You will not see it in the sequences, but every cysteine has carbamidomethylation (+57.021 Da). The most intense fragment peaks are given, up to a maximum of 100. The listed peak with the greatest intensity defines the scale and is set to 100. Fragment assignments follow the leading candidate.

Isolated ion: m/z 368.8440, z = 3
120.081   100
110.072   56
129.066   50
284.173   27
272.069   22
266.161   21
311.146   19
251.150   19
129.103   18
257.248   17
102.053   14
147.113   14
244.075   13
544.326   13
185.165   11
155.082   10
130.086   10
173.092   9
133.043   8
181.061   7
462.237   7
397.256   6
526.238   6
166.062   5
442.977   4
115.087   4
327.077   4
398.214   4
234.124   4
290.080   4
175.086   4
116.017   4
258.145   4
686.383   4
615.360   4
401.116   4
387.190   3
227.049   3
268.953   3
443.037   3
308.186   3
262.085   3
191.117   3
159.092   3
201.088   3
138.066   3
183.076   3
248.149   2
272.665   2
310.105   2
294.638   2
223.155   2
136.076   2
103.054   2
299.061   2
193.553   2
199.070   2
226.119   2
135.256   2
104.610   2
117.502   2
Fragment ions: 102.053 is a1; 110.072 is imm(H); 120.081 is imm(F); 129.103 is y1-18; 130.086 is y1-17; 133.043 is imm(C(cam)); 147.113 is y1; 173.092 is int. EA-28; 183.076 is int. EA-18; 201.088 is int. EA; 223.155 is int. LH-28; 251.150 is int. LH; 262.085 is a2; 266.161 is y2-18; 272.069 is b2-18; 272.665 is y4^2; 284.173 is y2; 290.080 is b2; 308.186 is y5^2; 397.256 is y3; 401.116 is b3-18; 544.326 is y4; 615.360 is y5
Potential peptides:
1. ECEAAFLHK | 99%
PTMs: only the fixed ones | Elemental formula: C48H73N13O15S | Calculated mass: 1103.5070 Da | Mass error: +2.9 ppm | Backbone bonds with an ion: 6 of 8 | Protein: MotA/TolQ/ExbB proton channel domain-containing protein (HMPREF9195_01540, A0AA87NQA0) | Order not shown by the fragments: E1-C2, E3-A4

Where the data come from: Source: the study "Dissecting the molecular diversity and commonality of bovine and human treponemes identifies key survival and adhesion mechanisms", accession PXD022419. Recorded for this sample: material: cell pellet. Protein cleavage by trypsin. Measurements were performed with Q Exactive as the instrument.